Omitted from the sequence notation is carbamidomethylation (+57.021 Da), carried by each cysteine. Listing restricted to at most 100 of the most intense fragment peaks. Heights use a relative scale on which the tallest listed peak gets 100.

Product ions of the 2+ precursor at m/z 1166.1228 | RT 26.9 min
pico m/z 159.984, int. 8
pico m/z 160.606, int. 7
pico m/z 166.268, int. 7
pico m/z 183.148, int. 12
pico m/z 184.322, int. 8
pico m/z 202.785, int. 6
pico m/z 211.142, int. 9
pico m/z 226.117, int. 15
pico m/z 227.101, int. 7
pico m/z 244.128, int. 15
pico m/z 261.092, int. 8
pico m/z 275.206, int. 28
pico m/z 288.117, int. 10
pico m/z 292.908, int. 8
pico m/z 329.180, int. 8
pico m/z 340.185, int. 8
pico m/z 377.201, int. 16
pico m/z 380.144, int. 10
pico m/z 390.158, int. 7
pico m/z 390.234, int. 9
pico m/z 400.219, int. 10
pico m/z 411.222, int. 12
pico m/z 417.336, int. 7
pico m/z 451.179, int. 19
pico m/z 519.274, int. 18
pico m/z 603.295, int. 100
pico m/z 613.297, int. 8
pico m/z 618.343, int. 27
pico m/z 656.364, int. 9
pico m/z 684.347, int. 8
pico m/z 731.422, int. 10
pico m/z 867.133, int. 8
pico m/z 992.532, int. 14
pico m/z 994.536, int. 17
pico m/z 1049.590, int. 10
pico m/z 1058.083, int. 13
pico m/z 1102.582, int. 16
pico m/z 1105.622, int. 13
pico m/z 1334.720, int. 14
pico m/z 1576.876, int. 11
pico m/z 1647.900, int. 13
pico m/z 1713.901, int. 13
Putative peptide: TDKPLEANKTQINFIVEDKK
P(correct): 0.99
Modified residues: none
Precursor mass error: -7.3 ppm
Backbone bonds with an ion: 11 of 19
Precursor neutral mass: 2330.231 Da
Order taken from the database: T1-D2, K3-E6, N8-K9, T10-Q11, N13-F14
Ions assigned: {"275.206": "y(2)", "390.234": "y(3)", "519.274": "y(4)", "618.343": "y(5)", "731.422": "y(6)", "992.532": "y(8)", "1105.622": "y(9)", "1334.720": "y(11)", "1576.876": "y(13)", "1647.900": "y(14)", "1058.083": "y(18)++", "684.347": "b(6)", "1713.901": "b(15)", "1049.590": "y(18)-NH3++", "340.185": "internal-PLE", "411.222": "internal-PLEA"}

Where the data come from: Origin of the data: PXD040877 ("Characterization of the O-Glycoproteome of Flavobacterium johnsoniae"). Species: Flavobacterium johnsoniae UW101. Proteolytic enzyme: trypsin. Acquisition instrument: Orbitrap Fusion Lumos.